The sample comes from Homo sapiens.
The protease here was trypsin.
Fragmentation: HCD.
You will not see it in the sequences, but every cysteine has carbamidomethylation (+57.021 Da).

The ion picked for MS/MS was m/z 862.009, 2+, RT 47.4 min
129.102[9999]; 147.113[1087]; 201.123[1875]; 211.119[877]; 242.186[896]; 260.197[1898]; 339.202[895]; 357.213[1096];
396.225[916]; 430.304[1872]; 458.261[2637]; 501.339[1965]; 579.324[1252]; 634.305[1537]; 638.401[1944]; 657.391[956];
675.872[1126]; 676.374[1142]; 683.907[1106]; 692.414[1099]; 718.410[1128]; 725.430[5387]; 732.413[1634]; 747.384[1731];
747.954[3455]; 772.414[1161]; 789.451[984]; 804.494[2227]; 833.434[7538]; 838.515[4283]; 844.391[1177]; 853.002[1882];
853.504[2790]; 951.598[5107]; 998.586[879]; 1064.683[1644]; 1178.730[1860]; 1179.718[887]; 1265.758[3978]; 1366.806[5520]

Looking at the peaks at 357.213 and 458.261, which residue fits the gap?
The match is threonine (T): gap 101.048, residue mass 101.048.

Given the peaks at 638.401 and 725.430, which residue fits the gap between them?
The distance between the peaks is 87.029, which fits the residue mass of serine (S), 87.032.

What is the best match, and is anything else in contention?
DLKTSNLLLSHAGILK
Probability correct: 0.99

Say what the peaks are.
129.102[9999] y1-H2O; 147.113[1087] y1; 201.123[1875] a2; 211.119[877] ?; 242.186[896] y2-H2O; 260.197[1898] y2; 339.202[895] b3-H2O; 357.213[1096] b3;
396.225[916] ?; 430.304[1872] y4; 458.261[2637] b4; 501.339[1965] y5; 579.324[1252] ?; 634.305[1537] ?; 638.401[1944] y6; 657.391[956] ?;
675.872[1126] b13 2+; 676.374[1142] b13 2+ isotope; 683.907[1106] y13 2+; 692.414[1099] ?; 718.410[1128] ?; 725.430[5387] y7; 732.413[1634] b14 2+; 747.384[1731] ?;
747.954[3455] y14 2+; 772.414[1161] b7; 789.451[984] ?; 804.494[2227] y15 2+; 833.434[7538] ?; 838.515[4283] y8; 844.391[1177] ?; 853.002[1882] prec-H2O 2+;
853.504[2790] prec-NH3 2+; 951.598[5107] y9; 998.586[879] b9; 1064.683[1644] y10; 1178.730[1860] y11; 1179.718[887] ?; 1265.758[3978] y12; 1366.806[5520] y13

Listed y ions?
y1, y2, y4, y5, y6, y7, y8, y9, y10, y11, y12, y13, y14 and y15.

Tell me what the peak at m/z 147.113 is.
m/z 147.113 = y1; the last residue (K), charge 1+.